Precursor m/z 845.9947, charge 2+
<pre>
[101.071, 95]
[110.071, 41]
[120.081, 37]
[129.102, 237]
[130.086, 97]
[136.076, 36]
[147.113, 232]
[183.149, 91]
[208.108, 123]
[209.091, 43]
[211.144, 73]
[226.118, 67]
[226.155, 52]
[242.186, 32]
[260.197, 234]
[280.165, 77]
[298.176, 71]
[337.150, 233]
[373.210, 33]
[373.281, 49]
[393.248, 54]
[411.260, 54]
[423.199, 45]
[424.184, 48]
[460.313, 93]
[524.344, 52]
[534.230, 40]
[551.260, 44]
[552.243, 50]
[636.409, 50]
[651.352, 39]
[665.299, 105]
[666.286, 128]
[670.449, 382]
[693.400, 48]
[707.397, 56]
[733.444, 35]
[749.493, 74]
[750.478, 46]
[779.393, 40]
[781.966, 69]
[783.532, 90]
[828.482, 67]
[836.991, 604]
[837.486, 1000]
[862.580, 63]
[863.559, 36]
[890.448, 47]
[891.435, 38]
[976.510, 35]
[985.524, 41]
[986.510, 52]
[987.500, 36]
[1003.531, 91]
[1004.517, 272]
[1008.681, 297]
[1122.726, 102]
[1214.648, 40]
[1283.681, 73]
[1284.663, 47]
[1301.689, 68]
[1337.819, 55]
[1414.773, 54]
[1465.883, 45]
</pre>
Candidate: QPQSQNPKLPLSILK
Probability correct: 0.99
Next best: nothing close
Molecular formula: C76H131N21O22
Share of listed intensity explained: 87%
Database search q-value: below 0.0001
Neutral mass: 1689.975 Da
Order not fixed by the main ion series: S4-Q5, P7-K8, P10-L11
What each peak is:
101.07 a1
129.10 y1-H2O
130.09 y1-NH3
147.11 y1
183.15 int(LP-CO)
208.11 b2-H2O
209.09 b2-NH3
211.14 int(LP)
226.12 b2
226.16 int(PK)
242.19 y2-H2O
260.20 y2
280.17 int(PLS-H2O)
298.18 int(PLS)
337.15 b3-NH3
373.28 y3
411.26 int(LPLS)
423.20 b4-H2O
424.18 b4-NH3
460.31 y4
524.34 int(PLSIL)
551.26 b5-H2O
552.24 b5-NH3
636.41 int(PKLPLS)
651.35 b12-NH3++
665.30 b6-H2O
666.29 b6-NH3
670.45 y6
707.40 b13-H2O++
733.44 y13++
781.97 y14++
783.53 y7
836.99 p-H2O++
837.49 p-NH3++
890.45 b8-H2O
891.44 b8-NH3
1003.53 b9-H2O
1004.52 b9-NH3
1008.68 y9
1122.73 y10
1214.65 b11-NH3
1301.69 b12-NH3
1337.82 y12
1414.77 b13-NH3
1465.88 y13

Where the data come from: Cleavage enzyme: trypsin. Acquisition instrument: Orbitrap Exploris 480.